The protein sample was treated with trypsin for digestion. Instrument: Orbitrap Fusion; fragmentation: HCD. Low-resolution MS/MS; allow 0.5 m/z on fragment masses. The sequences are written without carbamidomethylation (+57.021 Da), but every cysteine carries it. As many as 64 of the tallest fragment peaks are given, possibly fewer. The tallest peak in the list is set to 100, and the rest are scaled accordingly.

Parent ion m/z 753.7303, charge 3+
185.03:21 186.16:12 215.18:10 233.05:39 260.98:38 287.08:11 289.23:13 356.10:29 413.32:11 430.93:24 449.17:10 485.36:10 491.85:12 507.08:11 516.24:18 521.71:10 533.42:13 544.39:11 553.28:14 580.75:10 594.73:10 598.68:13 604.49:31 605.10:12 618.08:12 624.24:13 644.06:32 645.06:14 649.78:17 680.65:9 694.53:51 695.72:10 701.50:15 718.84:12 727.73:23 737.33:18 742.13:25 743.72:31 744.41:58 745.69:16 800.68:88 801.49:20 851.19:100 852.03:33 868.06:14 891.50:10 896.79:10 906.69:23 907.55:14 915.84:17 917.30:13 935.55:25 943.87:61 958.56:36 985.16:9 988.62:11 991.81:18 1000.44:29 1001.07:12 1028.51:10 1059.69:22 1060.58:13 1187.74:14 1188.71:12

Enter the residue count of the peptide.
21 residues in total.

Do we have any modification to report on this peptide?
No, nothing to report.

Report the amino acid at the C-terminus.
R, that is, arginine.

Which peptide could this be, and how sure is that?
EMLGQTLVTVQTGEAGKQVNR, probability 0.99

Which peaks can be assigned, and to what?
851.19 is y16++, 800.68 is y15++, 943.87 is y18++, 694.53 is y13++, 233.05 is a2, 260.98 is b2, 958.56 is y9, 644.06 is y12++, 743.72 is y14++, 356.10 is b3-H2O, 1000.44 is y19++, 430.93 is b4, 516.24 is y4, 701.50 is y6, 1187.74 is y11, 289.23 is y2, 1188.71 is y11 M+1, 594.73 is y11++